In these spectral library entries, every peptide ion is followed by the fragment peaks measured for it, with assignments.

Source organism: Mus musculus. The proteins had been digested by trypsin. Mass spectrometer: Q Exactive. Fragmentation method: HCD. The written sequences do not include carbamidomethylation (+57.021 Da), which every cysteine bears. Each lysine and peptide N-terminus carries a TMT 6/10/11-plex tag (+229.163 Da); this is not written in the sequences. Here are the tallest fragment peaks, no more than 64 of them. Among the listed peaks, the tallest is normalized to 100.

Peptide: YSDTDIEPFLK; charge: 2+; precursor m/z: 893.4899
100.097 2.1
110.072 6.5
120.081 4.0 = F immonium
136.076 2.1 = Y immonium
158.136 1.7
173.150 3.0
175.156 3.4
176.160 5.1
186.153 6.1
188.160 10.0
201.123 1.7
217.133 5.1 = internal-PF-CO
230.170 100.0 = tag ion
245.129 5.7 = internal-PF
248.181 3.4
313.244 1.7
331.255 1.8
353.109 7.5
358.212 2.4 = internal-PFL
359.249 1.9 = y1-NH3
365.239 18.3 = a1
376.276 52.3 = y1
393.233 21.2 = b1
419.141 1.9 = internal-SDTD
433.296 2.6
452.271 4.6 = a2
480.266 9.4 = b2
489.360 23.4 = y2
497.293 1.7
498.272 2.0
523.308 2.9
575.355 1.9
576.355 3.7
577.282 2.1 = b3-H2O
578.361 2.2
595.292 45.9 = b3
636.428 5.7 = y3
668.345 1.9 = a4
696.340 3.8 = b4
714.357 1.8
732.477 1.7
733.481 58.4 = y4
736.910 1.9
739.381 2.8
793.355 3.6 = b5-H2O
811.367 63.4 = b5
844.515 6.4 = y5-H2O
862.526 5.7 = y5
884.485 2.2 = precursor-H2O^2
884.985 2.7 = precursor-H2O^2 iso1
896.453 2.1 = a6
924.451 12.9 = b6
975.608 8.6 = y6
1025.497 3.4 = a7
1053.494 21.0 = b7
1090.640 1.6 = y7
1150.547 1.8 = b8
1191.681 3.8 = y8
1269.619 1.7 = a9
1297.621 2.2 = b9
1298.607 2.3
1393.743 2.0 = y10
1628.843 3.0
1629.839 3.4
Est. probability: 0.99

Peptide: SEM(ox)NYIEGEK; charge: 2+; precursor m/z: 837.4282
100.104 2.5
136.076 3.4 = Y immonium
159.133 1.6
173.150 4.8
175.119 3.6
175.157 4.6
176.160 9.1
186.153 1.7
188.160 9.3
230.171 85.5 = tag ion
248.181 1.7
273.213 2.8
289.208 12.1 = a1
313.244 3.2
317.203 22.2 = b1
360.245 3.5
376.276 42.9 = y1
418.250 21.6 = a2
428.235 1.7 = b2-H2O
446.245 34.4 = b2
505.319 6.9 = y2
529.283 8.6 = b3-CH4SO
546.310 4.6
562.341 43.6 = y3
589.315 8.4
593.280 3.1 = b3
615.331 3.9
643.326 18.8 = b4-CH4SO
673.372 7.3 = y4-H2O
691.383 24.2 = y4
707.323 3.5 = b4
752.378 3.3
762.410 5.3
762.912 6.9
769.910 10.4
778.394 12.5
796.423 6.6
796.919 9.1
804.468 12.6 = y5
804.927 7.6
805.349 1.7
805.427 100.0 = precursor-CH4SO^2
806.378 10.6
807.393 11.4
829.917 2.6
830.416 4.6
842.393 3.0 = a5
870.388 3.7 = b5
891.480 3.1
919.472 12.7 = b6-CH4SO
967.533 7.8 = y6
1048.518 14.3 = b7-CH4SO
1081.569 3.8 = y7
1105.537 4.2 = b8-CH4SO
1164.613 8.0 = y8-CH4SO
1234.581 4.2 = b9-CH4SO
1252.592 2.9
1380.678 3.5
1434.703 3.0
1435.704 4.3
1437.704 5.0
1451.722 6.5
1452.725 15.6
1453.724 19.3
Est. probability: 0.99